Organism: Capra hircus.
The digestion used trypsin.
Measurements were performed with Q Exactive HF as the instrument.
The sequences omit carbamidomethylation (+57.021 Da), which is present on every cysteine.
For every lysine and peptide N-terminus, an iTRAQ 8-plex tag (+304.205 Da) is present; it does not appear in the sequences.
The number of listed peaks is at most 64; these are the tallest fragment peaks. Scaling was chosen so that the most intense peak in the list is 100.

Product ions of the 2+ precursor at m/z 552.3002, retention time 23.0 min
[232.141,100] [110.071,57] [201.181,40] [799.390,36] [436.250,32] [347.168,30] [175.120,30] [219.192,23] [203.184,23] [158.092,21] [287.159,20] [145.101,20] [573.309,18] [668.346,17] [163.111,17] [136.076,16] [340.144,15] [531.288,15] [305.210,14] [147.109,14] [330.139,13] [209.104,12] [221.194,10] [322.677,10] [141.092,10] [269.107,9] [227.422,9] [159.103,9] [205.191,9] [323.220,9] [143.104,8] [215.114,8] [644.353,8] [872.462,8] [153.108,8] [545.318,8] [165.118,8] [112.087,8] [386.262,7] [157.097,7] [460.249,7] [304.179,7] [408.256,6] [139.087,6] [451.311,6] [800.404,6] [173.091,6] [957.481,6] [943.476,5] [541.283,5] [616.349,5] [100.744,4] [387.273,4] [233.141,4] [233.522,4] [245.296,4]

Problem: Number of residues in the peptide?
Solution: Number of residues: 7.

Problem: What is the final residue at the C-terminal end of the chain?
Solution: The residue is arginine (R).

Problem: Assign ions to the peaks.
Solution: y2 232.141, H immonium 110.071, b1 436.250, y3 347.168, y1 175.120, y1-NH3 158.092, b2 573.309, y6 668.346, y5 531.288, intact tag 305.210, y3-NH3 330.139, internal HA 209.104, y2-NH3 215.114, b3 644.353, b5 872.462, a2 545.318, R-NH3 immonium 112.087, y4 460.249, a1 408.256, a3 616.349

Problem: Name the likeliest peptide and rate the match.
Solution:
  MHAIN(+0.98)GR (high)

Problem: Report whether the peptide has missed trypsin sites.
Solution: The peptide contains none.

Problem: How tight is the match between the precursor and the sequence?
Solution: The calculated m/z equals 552.3003; accordingly, the error equals -0.2 ppm.

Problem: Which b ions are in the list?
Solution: b1, b2, b3 and b5.